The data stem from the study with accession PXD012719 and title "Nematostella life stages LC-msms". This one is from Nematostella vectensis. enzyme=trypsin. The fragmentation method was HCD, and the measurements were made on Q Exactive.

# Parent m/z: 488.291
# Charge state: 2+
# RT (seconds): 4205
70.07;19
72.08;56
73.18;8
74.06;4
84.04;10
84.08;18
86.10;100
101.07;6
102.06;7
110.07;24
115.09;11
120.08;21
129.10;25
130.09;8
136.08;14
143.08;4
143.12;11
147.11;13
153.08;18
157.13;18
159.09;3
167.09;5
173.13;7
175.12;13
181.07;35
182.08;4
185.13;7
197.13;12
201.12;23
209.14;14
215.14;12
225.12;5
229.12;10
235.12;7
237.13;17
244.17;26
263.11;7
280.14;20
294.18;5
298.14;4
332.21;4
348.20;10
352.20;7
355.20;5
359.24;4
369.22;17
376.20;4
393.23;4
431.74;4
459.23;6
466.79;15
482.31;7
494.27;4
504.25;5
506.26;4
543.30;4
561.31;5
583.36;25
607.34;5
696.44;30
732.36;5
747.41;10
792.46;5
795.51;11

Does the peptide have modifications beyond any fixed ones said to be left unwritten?
Yes, modified as follows: carbamylation on the N-terminus.

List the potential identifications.
[Carbamyl]-HVLTIPPR (probable, 85%)

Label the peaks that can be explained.
y1 175.12, y3 369.22, y4 482.31, y5 583.36, y6 696.44, y7 795.51, b1 181.07, b2 280.14, b3 393.23, b4 494.27, y3-17 352.20, a1 153.08, int. LT-18 197.13, int. LT 215.14, imm P 70.07, imm V 72.08, imm T 74.06, imm L/I 86.10, imm H 110.07